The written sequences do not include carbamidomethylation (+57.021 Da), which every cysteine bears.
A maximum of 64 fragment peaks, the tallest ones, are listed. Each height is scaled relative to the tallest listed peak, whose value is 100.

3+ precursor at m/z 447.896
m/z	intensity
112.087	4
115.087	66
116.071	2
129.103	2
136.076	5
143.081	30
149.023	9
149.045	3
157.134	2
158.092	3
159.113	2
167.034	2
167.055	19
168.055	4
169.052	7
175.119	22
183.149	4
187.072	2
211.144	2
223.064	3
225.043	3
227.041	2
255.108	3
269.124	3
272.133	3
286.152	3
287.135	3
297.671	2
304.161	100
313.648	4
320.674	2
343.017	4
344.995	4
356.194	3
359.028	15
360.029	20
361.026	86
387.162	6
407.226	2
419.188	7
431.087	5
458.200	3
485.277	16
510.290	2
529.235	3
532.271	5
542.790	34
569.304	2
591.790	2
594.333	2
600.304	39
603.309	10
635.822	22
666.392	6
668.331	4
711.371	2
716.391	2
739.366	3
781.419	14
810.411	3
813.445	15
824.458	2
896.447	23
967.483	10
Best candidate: AADDRPIALDER (high, 99%)
Mods: none; Molecular formula: C55H92N18O21; Bonds covered: 11 of 11; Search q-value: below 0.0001; Organism: Caulobacter vibrioides
Annotated peaks: {"y1 +R": 175.119, "y2 +E": 304.161, "y3 +D": 419.188, "y4 +L": 532.271, "y5 +A": 603.309, "y6 +I": 716.391, "y7 +P": 813.445, "y7 2+": 407.226, "y8 2+ +R": 485.277, "y9 2+ +D": 542.790, "y10 2+ +D": 600.304, "y11 2+ +A": 635.822, "b2 +AA": 143.081, "b5 +DDR": 529.235, "b6 2+ +P": 313.648, "b7 +I": 739.366, "b8 +A": 810.411, "y1-NH3": 158.092, "y2-H2O": 286.152, "y2-NH3": 287.135, "y10-NH3 2+": 591.790, "a2": 115.087, "int. PI-CO": 183.149, "int. AD": 187.072, "int. PI": 211.144, "int. DR": 272.133, "int. DDR": 387.162, "int. ADDR": 458.200, "int. PIALD": 510.290, "R-NH3 immonium": 112.087}

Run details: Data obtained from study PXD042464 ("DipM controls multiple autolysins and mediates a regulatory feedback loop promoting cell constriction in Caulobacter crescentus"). The sample was sourced from Caulobacter vibrioides. Digestion enzyme: trypsin. Spectra were acquired by HCD fragmentation; the instrument was Q Exactive Plus.